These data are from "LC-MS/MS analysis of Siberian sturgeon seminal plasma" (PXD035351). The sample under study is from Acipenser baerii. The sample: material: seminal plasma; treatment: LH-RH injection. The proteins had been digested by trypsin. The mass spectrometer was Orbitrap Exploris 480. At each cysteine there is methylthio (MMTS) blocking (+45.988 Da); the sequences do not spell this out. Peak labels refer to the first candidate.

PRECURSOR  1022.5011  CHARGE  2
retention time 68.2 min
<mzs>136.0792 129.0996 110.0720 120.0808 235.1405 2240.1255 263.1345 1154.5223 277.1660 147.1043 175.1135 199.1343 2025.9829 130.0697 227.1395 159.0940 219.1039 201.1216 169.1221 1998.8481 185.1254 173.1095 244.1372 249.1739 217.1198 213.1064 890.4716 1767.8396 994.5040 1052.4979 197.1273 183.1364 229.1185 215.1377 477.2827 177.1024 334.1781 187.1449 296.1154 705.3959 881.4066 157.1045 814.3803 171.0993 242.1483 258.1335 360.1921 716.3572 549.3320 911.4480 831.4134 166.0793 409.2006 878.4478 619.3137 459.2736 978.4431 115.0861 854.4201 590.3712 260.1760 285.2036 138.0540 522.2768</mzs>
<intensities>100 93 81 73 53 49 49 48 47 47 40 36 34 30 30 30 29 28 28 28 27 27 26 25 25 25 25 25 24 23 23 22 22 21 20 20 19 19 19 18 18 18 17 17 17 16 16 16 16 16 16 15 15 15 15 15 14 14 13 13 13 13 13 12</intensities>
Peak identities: none
Top hit: unidentified